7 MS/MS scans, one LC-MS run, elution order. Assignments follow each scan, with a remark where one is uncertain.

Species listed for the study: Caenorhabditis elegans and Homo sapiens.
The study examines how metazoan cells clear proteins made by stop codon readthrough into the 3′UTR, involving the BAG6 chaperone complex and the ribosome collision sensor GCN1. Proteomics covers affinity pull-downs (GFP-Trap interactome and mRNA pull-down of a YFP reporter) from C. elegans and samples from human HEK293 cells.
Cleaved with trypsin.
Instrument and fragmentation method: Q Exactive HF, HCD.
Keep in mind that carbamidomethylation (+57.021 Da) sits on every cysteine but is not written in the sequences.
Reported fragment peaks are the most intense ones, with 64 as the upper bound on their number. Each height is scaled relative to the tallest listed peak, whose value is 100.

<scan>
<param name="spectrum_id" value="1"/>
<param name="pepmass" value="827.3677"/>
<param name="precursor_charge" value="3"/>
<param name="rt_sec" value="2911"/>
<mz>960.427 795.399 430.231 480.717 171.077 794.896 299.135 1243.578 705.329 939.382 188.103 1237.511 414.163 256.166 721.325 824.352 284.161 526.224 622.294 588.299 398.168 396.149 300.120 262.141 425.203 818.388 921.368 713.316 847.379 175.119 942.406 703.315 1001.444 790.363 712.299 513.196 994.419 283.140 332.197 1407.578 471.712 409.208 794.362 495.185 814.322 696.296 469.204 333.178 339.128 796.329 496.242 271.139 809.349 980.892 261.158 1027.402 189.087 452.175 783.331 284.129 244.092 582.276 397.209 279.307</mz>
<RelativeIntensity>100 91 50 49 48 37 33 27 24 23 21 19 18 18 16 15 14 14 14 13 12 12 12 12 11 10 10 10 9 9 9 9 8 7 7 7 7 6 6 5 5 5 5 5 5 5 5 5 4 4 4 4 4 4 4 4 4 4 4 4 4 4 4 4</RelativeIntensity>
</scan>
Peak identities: 333.178 = y3 | 430.231 = y4 | 588.299 = y6 | 790.363 = y8 | 847.379 = y9 | 960.427 = y10 | 480.717 = y10^2 | 1243.578 = y13 | 622.294 = y13^2 | 414.163 = b5 | 696.296 = b8 | 939.382 = b11 | 1237.511 = b14 | 1407.578 = b16 | 942.406 = y10-18 | 471.712 = y10-18^2 | 396.149 = b5-18 | 921.368 = b11-18 | 171.077 = int. GP(+15.99) | 244.092 = int. QD | 283.140 = int. PGQ | 284.161 = int. P(+15.99)GL | 299.135 = int. P(+15.99)GQ | 300.120 = int. P(+15.99)GE | 397.209 = int. P(+15.99)GLP(+15.99) | 398.168 = int. PGQD | 469.204 = int. P(+15.99)GQP(+15.99)G | 526.224 = int. PGQDGA
What it could be: {"GGP(+15.99)GEPGQDGAP(+15.99)GQP(+15.99)GLP(+15.99)GSDGTPGEK": 0.35}

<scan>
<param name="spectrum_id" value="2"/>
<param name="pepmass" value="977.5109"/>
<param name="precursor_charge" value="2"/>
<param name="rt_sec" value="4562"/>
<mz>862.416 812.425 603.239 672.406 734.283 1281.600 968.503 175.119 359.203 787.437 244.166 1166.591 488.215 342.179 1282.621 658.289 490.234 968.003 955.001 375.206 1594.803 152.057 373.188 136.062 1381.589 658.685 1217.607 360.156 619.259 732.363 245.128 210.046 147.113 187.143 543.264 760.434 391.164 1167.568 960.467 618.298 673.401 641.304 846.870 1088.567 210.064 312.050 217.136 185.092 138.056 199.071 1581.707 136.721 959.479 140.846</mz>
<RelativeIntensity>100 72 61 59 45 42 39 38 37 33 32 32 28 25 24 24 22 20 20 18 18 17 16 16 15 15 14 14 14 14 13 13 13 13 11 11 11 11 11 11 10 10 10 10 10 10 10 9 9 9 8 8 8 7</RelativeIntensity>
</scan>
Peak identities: 175.119 = y1 | 359.203 = y3 | 672.406 = y6 | 787.437 = y7 | 1088.567 = y10 | 1217.607 = y11 | 812.425 = y14^2 | 1166.591 = b10 | 1281.600 = b11 | 641.304 = b11^2 | 1594.803 = b14 | 245.128 = y2-17 | 342.179 = y3-17 | 732.363 = b13-18^2 | 187.143 = a2 | 968.003 = p-18^2 | 968.503 = p-17^2 | 185.092 = int. PS
What it could be: {"ITDLHRESVDDVTIPSR picked at isotope +1": 0.90}
Bond coverage: 7 of 16

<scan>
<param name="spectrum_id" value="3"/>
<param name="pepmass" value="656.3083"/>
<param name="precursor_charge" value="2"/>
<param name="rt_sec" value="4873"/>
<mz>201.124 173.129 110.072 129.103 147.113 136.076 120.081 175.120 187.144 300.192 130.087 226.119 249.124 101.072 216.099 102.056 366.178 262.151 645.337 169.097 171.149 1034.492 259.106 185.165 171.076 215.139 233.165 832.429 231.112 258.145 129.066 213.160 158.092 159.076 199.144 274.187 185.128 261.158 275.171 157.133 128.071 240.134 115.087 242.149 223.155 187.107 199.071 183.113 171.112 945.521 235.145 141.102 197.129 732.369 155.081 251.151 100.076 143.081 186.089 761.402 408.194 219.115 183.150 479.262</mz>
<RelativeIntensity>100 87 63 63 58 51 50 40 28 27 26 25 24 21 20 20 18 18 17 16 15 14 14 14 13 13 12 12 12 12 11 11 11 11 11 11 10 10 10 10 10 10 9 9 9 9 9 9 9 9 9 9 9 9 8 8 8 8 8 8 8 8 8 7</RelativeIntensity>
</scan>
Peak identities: 175.120 = y1 | 645.337 = y5 | 732.369 = y6 | 1034.492 = y10 | 158.092 = y1-17 | 259.106 = b2-18 | 102.056 = a1 | 249.124 = a2 | 120.081 = imm. F
What it could be: {"EFGSSASPEMLR picked at isotope +1": 0.75}

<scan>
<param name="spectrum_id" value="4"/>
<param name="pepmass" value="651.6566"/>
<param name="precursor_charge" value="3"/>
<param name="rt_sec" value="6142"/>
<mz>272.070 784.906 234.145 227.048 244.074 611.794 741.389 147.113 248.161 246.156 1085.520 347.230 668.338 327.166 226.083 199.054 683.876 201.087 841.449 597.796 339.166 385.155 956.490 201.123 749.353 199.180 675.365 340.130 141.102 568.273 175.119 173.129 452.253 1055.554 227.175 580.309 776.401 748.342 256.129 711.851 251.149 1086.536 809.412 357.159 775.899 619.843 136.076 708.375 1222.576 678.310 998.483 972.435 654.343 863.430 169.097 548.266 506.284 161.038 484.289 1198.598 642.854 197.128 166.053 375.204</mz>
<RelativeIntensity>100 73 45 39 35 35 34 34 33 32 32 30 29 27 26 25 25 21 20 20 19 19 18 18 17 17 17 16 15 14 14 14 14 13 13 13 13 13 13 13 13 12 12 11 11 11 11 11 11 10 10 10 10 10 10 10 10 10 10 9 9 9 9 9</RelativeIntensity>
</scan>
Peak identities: 147.113 = y1 | 234.145 = y2 | 347.230 = y3 | 484.289 = y4 | 506.284 = y8^2 | 619.843 = y10^2 | 683.876 = y11^2 | 741.389 = y12^2 | 784.906 = y13^2 | 841.449 = y14^2 | 272.070 = b2 | 385.155 = b3 | 675.365 = y11-17^2 | 775.899 = y13-18^2 | 244.074 = a2 | 357.159 = a3 | 776.401 = y13-18^2 iso1
What it could be: {"CQ(-17.03)LSDQQVREELHISK": 0.90}
Bond coverage: 10 of 15

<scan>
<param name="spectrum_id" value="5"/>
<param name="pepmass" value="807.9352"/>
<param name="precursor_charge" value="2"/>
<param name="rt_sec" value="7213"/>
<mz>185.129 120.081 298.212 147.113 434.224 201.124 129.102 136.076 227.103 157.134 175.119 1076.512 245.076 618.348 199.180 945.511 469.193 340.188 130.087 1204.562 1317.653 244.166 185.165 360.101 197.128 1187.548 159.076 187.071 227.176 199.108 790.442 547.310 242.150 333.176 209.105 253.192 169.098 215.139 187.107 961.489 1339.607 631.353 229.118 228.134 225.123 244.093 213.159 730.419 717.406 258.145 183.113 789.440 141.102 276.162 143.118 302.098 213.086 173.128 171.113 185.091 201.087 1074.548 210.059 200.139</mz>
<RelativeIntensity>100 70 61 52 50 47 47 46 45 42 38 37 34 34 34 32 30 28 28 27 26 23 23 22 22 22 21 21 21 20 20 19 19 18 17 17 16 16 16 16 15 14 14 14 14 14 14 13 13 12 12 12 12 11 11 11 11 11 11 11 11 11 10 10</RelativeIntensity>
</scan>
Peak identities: 147.113 = y1 | 333.176 = y3 | 434.224 = y4 | 547.310 = y5 | 618.348 = y6 | 717.406 = y7 | 961.489 = y9 | 1076.512 = y10 | 1204.562 = y11 | 1317.653 = y12 | 185.129 = b2 | 298.212 = b3 | 129.102 = y1-18 | 130.087 = y1-17 | 258.145 = y2-18 | 1187.548 = y11-17 | 157.134 = a2 | 360.101 = int. DDE
What it could be: {"ALILQDDEVAITGEK": 0.99}
Bond coverage: 11 of 14

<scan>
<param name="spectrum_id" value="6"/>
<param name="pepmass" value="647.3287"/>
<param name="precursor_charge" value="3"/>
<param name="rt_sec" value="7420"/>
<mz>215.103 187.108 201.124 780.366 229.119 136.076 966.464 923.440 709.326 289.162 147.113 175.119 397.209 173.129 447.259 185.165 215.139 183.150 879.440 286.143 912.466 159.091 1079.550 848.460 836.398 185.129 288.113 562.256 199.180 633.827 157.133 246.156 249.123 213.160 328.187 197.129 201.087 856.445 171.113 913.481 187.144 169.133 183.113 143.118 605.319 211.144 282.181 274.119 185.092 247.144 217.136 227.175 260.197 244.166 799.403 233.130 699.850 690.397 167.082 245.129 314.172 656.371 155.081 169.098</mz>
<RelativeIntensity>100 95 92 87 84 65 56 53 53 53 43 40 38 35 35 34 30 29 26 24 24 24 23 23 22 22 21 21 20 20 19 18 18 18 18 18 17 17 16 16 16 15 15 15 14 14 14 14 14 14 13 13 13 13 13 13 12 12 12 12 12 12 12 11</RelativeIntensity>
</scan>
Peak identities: 147.113 = y1 | 912.466 = y7 | 605.319 = y10^2 | 633.827 = y11^2 | 799.403 = y14^2 | 229.119 = b2 | 848.460 = y7-64 | 201.124 = a2
What it could be: {"VELAEMGPSISFEVM(+15.99)RK picked at isotope +1": 0.70}

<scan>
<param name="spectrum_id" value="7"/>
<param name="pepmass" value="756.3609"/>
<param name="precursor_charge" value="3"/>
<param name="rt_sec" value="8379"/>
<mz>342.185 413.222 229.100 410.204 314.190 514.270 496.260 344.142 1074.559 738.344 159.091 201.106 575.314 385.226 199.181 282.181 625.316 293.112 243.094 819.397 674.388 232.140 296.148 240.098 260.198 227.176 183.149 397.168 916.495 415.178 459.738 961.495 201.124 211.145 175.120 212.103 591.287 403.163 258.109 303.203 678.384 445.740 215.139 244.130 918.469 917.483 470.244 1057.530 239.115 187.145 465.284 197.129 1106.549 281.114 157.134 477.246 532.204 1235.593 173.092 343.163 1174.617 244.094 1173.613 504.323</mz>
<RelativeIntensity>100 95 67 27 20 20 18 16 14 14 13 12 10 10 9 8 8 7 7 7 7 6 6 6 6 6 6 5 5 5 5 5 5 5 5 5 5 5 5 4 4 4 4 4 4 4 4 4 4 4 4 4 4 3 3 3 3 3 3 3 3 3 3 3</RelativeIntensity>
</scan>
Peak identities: 175.120 = y1 | 232.140 = y2 | 575.314 = y5 | 674.388 = y6 | 916.495 = y8 | 1074.559 = y10 | 1173.613 = y11 | 258.109 = b2 | 1057.530 = y10-17 | 240.098 = b2-18 | 403.163 = b3-18 | 532.204 = b4-18 | 159.091 = imm. W | 1174.617 = y11 iso1
What it could be: {"EQYEIDQ(+0.98)WVSANQVTLEGR picked at isotope +1": 0.85}
Bond coverage: 8 of 18